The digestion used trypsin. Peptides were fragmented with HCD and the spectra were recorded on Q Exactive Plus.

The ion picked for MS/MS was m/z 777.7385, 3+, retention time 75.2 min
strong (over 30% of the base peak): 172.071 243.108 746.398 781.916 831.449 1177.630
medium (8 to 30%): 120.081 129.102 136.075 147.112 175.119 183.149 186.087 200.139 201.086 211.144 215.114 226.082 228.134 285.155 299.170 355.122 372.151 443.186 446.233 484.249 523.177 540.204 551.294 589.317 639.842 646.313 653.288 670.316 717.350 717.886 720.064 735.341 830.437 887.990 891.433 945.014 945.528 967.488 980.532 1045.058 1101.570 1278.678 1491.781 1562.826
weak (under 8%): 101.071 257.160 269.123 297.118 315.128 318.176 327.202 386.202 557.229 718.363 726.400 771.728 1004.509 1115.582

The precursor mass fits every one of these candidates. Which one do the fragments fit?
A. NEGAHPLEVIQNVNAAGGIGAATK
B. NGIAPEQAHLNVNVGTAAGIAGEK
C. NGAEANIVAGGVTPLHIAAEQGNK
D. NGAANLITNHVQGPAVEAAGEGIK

Option C.

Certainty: 99%
Labelled peaks:
101.071: immonium Q
129.102: y1-H2O
147.112: y1
172.071: b2
183.149: PL-CO internal
186.087: AN internal
200.139: NI-CO internal
201.086: AE internal
211.144: PL internal
215.114: a3
226.082: b3-NH3
228.134: NI internal
243.108: b3
285.155: VAGG internal
297.118: EAN-H2O internal
299.170: ANI internal
315.128: EAN internal
318.176: y3
327.202: NIV internal
355.122: b4-NH3
372.151: b4
443.186: b5
446.233: y4
484.249: y9 2+
540.204: b6-NH3
557.229: b6
589.317: y11 2+
639.842: y12 2+
646.313: y6
653.288: b7-NH3
670.316: b7
717.350: y7
717.886: y14 2+
746.398: y15 2+
771.728: prec-H2O 3+
781.916: y16 2+
830.437: y8
831.449: y17 2+
887.990: y18 2+
945.014: y19 2+
967.488: y9
980.532: y20 2+
1045.058: y21 2+
1177.630: y11
1278.678: y12
1491.781: y15
1562.826: y16